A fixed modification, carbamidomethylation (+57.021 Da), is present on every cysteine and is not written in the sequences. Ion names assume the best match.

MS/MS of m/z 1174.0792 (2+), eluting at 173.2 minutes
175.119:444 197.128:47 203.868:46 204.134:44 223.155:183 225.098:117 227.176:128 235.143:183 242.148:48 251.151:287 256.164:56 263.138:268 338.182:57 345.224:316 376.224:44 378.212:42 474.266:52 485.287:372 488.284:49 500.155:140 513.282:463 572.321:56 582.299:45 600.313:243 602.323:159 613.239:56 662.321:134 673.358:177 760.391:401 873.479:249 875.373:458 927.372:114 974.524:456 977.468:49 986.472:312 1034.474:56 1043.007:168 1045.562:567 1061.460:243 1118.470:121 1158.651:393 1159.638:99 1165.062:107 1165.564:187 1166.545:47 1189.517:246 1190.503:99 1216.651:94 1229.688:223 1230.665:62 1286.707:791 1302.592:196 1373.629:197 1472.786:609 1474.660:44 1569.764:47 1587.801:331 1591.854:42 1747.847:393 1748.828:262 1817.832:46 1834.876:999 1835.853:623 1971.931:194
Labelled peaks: 175.119 = y1; 223.155 = internal LH-CO; 225.098 = internal HS; 235.143 = a2; 242.148 = internal GAL; 251.151 = internal LH; 256.164 = internal ALA; 263.138 = b2; 338.182 = internal LHS; 345.224 = y3; 376.224 = b3; 474.266 = y4; 485.287 = a4; 500.155 = internal HSCD; 513.282 = b4; 572.321 = a5; 582.299 = b5-H2O; 600.313 = b5; 602.323 = y5; 673.358 = y6; 760.391 = y7; 873.479 = y8; 875.373 = b7; 974.524 = y9; 977.468 = y18-H2O++; 986.472 = y18++; 1043.007 = y19++; 1045.562 = y10; 1061.460 = b8; 1118.470 = b9; 1158.651 = y11; 1165.062 = precursor-H2O++; 1165.564 = precursor-NH3++; 1189.517 = b10; 1229.688 = y12; 1286.707 = y13; 1302.592 = b11; 1373.629 = b12; 1472.786 = y14; 1474.660 = b13; 1569.764 = b14-H2O; 1587.801 = y15; 1747.847 = y16; 1817.832 = y17-NH3; 1834.876 = y17; 1971.931 = y18
Interpretation: YVLHSCDWGALATLSAQEGLR 0.99
Mods: only the fixed ones
Elemental formula: C103H159N29O32S
Precursor error: +0.5 ppm
Bond coverage: 18 of 20
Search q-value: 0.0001
Order not fixed by the main ion series: Y1-V2, G19-L20

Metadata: The sample analysed here came from Taeniopygia guttata. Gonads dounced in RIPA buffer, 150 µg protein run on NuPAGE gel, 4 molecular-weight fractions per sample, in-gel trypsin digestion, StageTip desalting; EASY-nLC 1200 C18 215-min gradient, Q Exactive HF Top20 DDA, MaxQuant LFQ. Sample conditions: run type: fraction series; extract: RIPA buffer protein extract, SDS-PAGE in-gel tryptic digest. Peptides were generated by digestion with trypsin. Method used for fragmentation: HCD.